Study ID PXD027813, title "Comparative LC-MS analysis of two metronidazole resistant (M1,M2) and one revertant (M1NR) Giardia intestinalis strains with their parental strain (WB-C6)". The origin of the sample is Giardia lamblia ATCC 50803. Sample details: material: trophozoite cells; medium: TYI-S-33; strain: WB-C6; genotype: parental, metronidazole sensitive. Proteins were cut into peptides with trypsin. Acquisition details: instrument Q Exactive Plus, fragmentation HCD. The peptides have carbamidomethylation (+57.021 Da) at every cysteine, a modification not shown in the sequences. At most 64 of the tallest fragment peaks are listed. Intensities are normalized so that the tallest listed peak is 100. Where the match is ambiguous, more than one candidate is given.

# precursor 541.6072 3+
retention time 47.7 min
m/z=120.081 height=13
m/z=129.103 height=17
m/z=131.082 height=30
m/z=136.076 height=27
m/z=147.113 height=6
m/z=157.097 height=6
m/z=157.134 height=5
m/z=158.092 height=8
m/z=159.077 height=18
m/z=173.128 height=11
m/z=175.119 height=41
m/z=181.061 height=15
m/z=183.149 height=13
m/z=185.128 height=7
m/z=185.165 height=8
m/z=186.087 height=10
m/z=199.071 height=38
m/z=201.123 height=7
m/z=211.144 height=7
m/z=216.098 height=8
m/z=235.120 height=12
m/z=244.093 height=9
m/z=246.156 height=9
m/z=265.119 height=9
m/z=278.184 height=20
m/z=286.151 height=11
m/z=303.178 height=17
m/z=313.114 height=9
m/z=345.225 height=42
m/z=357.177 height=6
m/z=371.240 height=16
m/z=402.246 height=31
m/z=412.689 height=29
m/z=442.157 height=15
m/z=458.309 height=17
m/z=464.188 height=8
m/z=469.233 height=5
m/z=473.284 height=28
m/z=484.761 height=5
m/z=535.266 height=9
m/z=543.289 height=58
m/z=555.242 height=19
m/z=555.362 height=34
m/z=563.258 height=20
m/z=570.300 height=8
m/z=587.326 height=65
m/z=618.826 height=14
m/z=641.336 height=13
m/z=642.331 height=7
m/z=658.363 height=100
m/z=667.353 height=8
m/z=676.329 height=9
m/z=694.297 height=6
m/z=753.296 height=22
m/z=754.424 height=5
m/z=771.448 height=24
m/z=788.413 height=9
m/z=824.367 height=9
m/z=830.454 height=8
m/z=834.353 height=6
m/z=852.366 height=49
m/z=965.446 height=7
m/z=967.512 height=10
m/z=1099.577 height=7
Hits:
- SAMPHDNVLANAVQR 99%
Precursor neutral mass: 1621.800 Da
Peak annotations:
m/z=120.081 height=13 ann=unassigned
m/z=129.103 height=17 ann=unassigned
m/z=131.082 height=30 ann=a2
m/z=136.076 height=27 ann=unassigned
m/z=147.113 height=6 ann=unassigned
m/z=157.097 height=6 ann=unassigned
m/z=157.134 height=5 ann=internal-LA-CO
m/z=158.092 height=8 ann=y1-NH3
m/z=159.077 height=18 ann=b2
m/z=173.128 height=11 ann=unassigned
m/z=175.119 height=41 ann=y1
m/z=181.061 height=15 ann=unassigned
m/z=183.149 height=13 ann=unassigned
m/z=185.128 height=7 ann=internal-LA
m/z=185.165 height=8 ann=unassigned
m/z=186.087 height=10 ann=internal-AN
m/z=199.071 height=38 ann=unassigned
m/z=201.123 height=7 ann=unassigned
m/z=211.144 height=7 ann=unassigned
m/z=216.098 height=8 ann=unassigned
m/z=235.120 height=12 ann=internal-PH
m/z=244.093 height=9 ann=unassigned
m/z=246.156 height=9 ann=unassigned
m/z=265.119 height=9 ann=unassigned
m/z=278.184 height=20 ann=unassigned
m/z=286.151 height=11 ann=y2-NH3
m/z=303.178 height=17 ann=y2
m/z=313.114 height=9 ann=unassigned
m/z=345.225 height=42 ann=unassigned
m/z=357.177 height=6 ann=unassigned
m/z=371.240 height=16 ann=unassigned
m/z=402.246 height=31 ann=y3
m/z=412.689 height=29 ann=unassigned
m/z=442.157 height=15 ann=unassigned
m/z=458.309 height=17 ann=unassigned
m/z=464.188 height=8 ann=internal-PHDN
m/z=469.233 height=5 ann=unassigned
m/z=473.284 height=28 ann=y4
m/z=484.761 height=5 ann=unassigned
m/z=535.266 height=9 ann=unassigned
m/z=543.289 height=58 ann=unassigned
m/z=555.242 height=19 ann=unassigned
m/z=555.362 height=34 ann=unassigned
m/z=563.258 height=20 ann=internal-PHDNV
m/z=570.300 height=8 ann=y5-NH3
m/z=587.326 height=65 ann=y5
m/z=618.826 height=14 ann=y11^2+
m/z=641.336 height=13 ann=y6-NH3
m/z=642.331 height=7 ann=unassigned
m/z=658.363 height=100 ann=y6
m/z=667.353 height=8 ann=y12^2+
m/z=676.329 height=9 ann=unassigned
m/z=694.297 height=6 ann=unassigned
m/z=753.296 height=22 ann=b7
m/z=754.424 height=5 ann=y7-NH3
m/z=771.448 height=24 ann=y7
m/z=788.413 height=9 ann=unassigned
m/z=824.367 height=9 ann=a8
m/z=830.454 height=8 ann=unassigned
m/z=834.353 height=6 ann=b8-H2O
m/z=852.366 height=49 ann=b8
m/z=965.446 height=7 ann=b9
m/z=967.512 height=10 ann=unassigned
m/z=1099.577 height=7 ann=y10